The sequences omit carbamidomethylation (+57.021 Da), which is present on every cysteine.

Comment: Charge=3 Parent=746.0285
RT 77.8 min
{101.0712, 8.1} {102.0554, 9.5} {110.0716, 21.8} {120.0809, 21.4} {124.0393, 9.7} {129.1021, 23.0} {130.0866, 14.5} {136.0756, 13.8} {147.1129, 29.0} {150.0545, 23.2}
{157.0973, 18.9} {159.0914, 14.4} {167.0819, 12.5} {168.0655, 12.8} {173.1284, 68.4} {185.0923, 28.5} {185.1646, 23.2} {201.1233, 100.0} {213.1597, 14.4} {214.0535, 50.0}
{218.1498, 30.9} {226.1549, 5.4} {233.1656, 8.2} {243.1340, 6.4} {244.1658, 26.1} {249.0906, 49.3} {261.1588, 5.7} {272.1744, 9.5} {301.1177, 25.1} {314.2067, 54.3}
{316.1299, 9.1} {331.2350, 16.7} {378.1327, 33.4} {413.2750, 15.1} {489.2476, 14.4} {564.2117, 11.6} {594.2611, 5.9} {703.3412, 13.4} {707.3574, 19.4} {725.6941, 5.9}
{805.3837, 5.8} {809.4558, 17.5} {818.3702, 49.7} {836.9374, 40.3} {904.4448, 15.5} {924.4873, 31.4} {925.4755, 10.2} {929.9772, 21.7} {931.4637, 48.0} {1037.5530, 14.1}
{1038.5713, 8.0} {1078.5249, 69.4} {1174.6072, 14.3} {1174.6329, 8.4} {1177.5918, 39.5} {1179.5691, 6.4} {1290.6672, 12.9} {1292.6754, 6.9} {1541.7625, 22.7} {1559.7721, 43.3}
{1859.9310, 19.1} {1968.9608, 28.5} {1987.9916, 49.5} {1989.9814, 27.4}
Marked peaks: {"y1 +K": 147.11, "y2 +A": 218.15, "y3 +I": 331.24, "y7": 809.46, "y8 +N(deam)": 924.49, "y10 +HL": 1174.63, "y13 +EQQ": 1559.77, "y14^2+ +I": 836.94, "y15^2+ +W": 929.98, "y16 +E": 1987.99, "b2 +TM(ox)": 249.09, "b3 +E": 378.13, "b4 +W": 564.21, "y1-H2O": 129.10, "y1-NH3": 130.09, "y2-NH3": 201.12, "y3-NH3": 314.21, "y12-NH3^2+": 707.36, "y13-H2O": 1541.76, "b2-CH4SO": 185.09, "int FL-CO": 233.17, "int IE": 243.13, "int FL": 261.16, "int EW": 316.13, "Q immonium": 101.07, "E immonium": 102.06, "H immonium": 110.07, "F immonium": 120.08, "W immonium": 159.09}
Call: TM(ox)EWIEQQHLN(deam)SFLMIAK
Estimated probability: 99%
Formula: C100H154N24O30S2; Precursor error: -3.0 ppm; Share of listed intensity explained: 50%; Backbone bonds with an ion: 10 of 17; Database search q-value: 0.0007; Taxon: Drosophila melanogaster; Measured neutral mass: 2235.064 Da

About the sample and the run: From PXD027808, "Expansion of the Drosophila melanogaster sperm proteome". The sample comes from Drosophila melanogaster. Recorded for this sample: strain: w1118; material: sperm from seminal vesicles; time: 7 days old; medium: cornmeal medium. Protease: trypsin. Recorded on Q Exactive.